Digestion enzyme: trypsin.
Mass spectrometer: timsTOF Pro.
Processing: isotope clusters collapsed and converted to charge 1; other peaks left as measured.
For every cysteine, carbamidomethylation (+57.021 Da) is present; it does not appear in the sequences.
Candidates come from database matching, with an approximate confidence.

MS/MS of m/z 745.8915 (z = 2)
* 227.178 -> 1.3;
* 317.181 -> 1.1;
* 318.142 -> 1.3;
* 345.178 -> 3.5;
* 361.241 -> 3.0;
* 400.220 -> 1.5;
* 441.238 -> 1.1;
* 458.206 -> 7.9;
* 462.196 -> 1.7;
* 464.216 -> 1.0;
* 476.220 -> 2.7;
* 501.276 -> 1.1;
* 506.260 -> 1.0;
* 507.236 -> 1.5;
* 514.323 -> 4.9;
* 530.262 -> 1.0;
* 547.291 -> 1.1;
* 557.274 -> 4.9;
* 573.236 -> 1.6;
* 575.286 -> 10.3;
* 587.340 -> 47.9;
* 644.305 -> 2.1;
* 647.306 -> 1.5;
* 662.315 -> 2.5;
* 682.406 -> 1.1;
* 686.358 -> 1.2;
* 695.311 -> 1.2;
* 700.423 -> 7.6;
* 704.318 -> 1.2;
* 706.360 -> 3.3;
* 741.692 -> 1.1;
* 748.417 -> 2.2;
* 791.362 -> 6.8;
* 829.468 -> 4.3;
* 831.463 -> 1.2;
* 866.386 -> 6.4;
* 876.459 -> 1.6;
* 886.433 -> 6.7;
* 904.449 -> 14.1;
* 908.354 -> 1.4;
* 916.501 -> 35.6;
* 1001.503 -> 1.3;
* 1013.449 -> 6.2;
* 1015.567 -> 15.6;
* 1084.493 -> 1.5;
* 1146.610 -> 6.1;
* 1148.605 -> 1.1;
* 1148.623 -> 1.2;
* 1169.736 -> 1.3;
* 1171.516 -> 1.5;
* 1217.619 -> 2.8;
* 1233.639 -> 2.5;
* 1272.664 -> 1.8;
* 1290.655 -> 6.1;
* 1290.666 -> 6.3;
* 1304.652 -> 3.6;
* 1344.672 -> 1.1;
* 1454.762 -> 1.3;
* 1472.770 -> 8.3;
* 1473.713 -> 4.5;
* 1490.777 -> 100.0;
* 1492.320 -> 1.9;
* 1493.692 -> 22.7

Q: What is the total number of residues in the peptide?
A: It contains 13 residues.

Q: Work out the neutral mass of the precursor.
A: The calculation (m/z − 1.00728) × 2 returns 1489.768 Da.

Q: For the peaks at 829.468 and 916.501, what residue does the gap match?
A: Observed difference: 87.033. Matching residue: serine (S). Residue mass: 87.032.

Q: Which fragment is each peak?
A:
| m/z | ion |
|---|---|
| 361.241 | y(2)+ +K[hydroxyisobutyryl]K |
| 587.340 | y(4)+ +PE |
| 700.423 | y(5)+ +I |
| 829.468 | y(6)+ +E |
| 916.501 | y(7)+ +S |
| 1015.567 | y(8)+ +V |
| 1146.610 | y(9)+ +M |
| 1233.639 | y(10)+ +S |
| 1290.666 | y(11)+ +G |
| 345.178 | b(4)+ |
| 476.220 | b(5)+ +M |
| 575.286 | b(6)+ +V |
| 662.315 | b(7)+ +S |
| 791.362 | b(8)+ +E |
| 904.449 | b(9)+ +I |
| 1001.503 | b(10)+ +P |
| 1344.672 | b(12)+ +EK[hydroxyisobutyryl] |
| 682.406 | y(5)-H2O+ |
| 1272.664 | y(11)-H2O+ |
| 458.206 | b(5)-H2O+ |
| 557.274 | b(6)-H2O+ |
| 644.305 | b(7)-H2O+ |
| 886.433 | b(9)-H2O+ |
| 317.181 | a(4)+ |
| 547.291 | a(6)+ |
| 1490.777 | precursor+ |
| 441.238 | PEK[hydroxyisobutyryl] internal |

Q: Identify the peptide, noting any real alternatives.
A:
* SLGSMVSEIPEK[hydroxyisobutyryl]K: 0.90

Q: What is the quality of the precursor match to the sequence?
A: From the calculated m/z, 745.8922, an error of -0.9 ppm follows.

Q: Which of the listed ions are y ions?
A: y2, y4, y5, y6, y7, y8, y9, y10 and y11.

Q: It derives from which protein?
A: UDP-glucuronosyltransferase 1A7 (Ugt1a7, Q6ZQM8), residues 304 to 316; it is shared, with other genes numbering 10.